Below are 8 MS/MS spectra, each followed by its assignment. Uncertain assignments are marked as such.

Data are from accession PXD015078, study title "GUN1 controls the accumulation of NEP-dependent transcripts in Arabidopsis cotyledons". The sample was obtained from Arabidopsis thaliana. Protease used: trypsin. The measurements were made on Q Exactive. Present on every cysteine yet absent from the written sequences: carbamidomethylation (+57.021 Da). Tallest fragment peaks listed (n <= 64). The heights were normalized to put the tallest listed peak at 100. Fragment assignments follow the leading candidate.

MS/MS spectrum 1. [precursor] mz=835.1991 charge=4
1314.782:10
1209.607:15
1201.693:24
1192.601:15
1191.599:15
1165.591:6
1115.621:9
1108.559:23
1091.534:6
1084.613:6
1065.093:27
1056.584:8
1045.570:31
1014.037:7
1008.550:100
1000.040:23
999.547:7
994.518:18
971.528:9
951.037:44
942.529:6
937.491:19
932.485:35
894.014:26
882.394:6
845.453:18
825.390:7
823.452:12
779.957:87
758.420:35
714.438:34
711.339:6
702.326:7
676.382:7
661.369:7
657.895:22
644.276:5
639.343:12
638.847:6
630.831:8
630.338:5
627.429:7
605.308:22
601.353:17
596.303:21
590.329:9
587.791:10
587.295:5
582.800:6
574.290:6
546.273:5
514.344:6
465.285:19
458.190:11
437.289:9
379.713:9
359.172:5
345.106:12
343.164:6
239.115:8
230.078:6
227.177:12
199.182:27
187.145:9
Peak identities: no ion series assigned
Likeliest peptide: none found

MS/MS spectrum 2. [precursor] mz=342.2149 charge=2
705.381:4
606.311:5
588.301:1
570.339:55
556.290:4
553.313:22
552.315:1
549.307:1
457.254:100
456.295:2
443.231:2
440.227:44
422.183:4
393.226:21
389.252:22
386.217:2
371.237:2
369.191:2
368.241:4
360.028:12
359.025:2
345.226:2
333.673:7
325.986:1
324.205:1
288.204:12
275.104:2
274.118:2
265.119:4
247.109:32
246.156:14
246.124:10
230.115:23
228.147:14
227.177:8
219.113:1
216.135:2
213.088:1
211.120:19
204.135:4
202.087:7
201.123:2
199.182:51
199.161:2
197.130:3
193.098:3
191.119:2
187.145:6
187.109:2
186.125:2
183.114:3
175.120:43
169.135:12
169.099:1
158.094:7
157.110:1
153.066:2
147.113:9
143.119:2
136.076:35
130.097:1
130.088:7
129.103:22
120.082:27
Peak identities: no ion series assigned
Likeliest peptide: unknown

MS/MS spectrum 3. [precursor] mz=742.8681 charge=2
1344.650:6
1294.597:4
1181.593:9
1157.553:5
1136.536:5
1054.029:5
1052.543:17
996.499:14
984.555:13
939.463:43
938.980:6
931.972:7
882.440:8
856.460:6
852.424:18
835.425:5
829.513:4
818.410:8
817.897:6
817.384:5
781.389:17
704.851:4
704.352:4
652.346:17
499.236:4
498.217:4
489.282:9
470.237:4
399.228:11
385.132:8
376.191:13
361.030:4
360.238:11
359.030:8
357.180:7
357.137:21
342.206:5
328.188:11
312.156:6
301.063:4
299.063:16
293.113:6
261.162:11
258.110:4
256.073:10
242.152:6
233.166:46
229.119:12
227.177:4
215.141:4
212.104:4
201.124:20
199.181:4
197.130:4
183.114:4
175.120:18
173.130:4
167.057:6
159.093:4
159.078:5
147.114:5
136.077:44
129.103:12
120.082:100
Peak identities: no ion series assigned
Likeliest peptide: unidentified

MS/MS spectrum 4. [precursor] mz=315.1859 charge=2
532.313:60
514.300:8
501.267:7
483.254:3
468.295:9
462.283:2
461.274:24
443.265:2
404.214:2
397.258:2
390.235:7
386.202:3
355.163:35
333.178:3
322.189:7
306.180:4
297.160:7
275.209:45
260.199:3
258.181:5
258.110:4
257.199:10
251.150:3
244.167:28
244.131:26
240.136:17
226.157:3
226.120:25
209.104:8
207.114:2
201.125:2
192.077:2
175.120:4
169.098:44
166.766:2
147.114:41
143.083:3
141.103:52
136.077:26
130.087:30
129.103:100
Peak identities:
129.10 → y1-H2O
130.09 → y1-NH3
141.10 → a2
147.11 → y1
169.10 → b2
201.13 → internal-SI
226.12 → b3
260.20 → y2
306.18 → precursor-H2O++
443.27 → y5-H2O
461.27 → y5
483.25 → b6
514.30 → y6-H2O
532.31 → y6
Likeliest peptide: PAGGSIK [very low, 35%]; none of these [medium, 65%]

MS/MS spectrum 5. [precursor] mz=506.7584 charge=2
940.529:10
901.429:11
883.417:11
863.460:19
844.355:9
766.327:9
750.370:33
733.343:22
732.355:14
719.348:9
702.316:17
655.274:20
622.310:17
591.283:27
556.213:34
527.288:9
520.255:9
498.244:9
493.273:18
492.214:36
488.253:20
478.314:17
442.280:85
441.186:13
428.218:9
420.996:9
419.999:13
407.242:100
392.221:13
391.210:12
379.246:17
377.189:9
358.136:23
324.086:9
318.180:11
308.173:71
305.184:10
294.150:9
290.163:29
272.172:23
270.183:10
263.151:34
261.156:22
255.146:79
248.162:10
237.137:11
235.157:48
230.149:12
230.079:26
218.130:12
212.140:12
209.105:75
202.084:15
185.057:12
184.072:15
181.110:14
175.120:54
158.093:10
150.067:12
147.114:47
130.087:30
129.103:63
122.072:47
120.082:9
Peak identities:
120.08 → immonium F
129.10 → y1-H2O
130.09 → y1-NH3
147.11 → y1
230.15 → y2-H2O
248.16 → y2
261.16 → b2
318.18 → b3
498.24 → precursor-NH3++
591.28 → b5
Likeliest peptide: LFGSWSSTK [low, 40%]; none of these [low, 60%]

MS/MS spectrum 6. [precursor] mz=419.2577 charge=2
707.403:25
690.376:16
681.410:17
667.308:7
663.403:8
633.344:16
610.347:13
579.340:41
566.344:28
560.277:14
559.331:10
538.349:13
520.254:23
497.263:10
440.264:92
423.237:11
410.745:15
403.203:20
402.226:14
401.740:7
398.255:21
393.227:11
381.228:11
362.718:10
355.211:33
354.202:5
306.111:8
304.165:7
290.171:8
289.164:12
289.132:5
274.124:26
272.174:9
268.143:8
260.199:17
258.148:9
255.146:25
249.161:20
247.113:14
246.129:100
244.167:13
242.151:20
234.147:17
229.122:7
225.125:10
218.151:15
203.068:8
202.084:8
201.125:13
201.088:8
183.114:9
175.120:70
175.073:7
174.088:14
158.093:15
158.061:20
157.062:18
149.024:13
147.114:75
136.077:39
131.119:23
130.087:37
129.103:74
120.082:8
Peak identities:
158.09 → y1-NH3
175.12 → y1
225.13 → b2-NH3
242.15 → b2
255.15 → y2-NH3
272.17 → y2
290.17 → y5-NH3++
354.20 → y6-NH3++
362.72 → y6++
381.23 → b3-NH3
398.26 → b3
410.75 → precursor-NH3++
423.24 → y4-NH3
440.26 → y4
538.35 → a5
566.34 → b5
579.34 → y5-NH3
663.40 → b6
707.40 → y6-NH3
Likeliest peptide: LQRPAPR [fairly high, 85%]; none of these [very low, 15%]
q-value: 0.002

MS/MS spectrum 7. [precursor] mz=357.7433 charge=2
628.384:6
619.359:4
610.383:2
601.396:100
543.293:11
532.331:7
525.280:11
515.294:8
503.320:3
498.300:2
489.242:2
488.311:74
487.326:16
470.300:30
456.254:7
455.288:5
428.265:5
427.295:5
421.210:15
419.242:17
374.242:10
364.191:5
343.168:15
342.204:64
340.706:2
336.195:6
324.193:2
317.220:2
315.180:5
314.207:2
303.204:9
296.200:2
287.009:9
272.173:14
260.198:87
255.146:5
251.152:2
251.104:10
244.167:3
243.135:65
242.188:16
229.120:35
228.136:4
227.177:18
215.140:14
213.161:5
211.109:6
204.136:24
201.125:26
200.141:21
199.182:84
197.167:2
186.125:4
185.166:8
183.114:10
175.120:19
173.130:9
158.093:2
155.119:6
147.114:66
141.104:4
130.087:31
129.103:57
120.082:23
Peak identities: no ion series assigned
Likeliest peptide: no confident match

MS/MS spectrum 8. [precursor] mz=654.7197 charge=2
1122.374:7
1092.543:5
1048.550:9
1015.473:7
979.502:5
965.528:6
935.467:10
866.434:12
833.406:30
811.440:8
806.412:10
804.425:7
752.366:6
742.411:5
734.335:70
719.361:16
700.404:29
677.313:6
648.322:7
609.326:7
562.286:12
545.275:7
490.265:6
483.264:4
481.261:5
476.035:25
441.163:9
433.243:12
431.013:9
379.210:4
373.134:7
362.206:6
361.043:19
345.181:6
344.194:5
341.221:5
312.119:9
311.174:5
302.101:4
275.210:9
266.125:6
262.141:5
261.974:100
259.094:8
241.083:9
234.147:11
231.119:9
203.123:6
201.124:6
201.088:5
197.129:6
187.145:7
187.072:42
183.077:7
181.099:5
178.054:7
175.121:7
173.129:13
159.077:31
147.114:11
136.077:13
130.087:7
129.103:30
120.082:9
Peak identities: no ion series assigned
Likeliest peptide: no confident match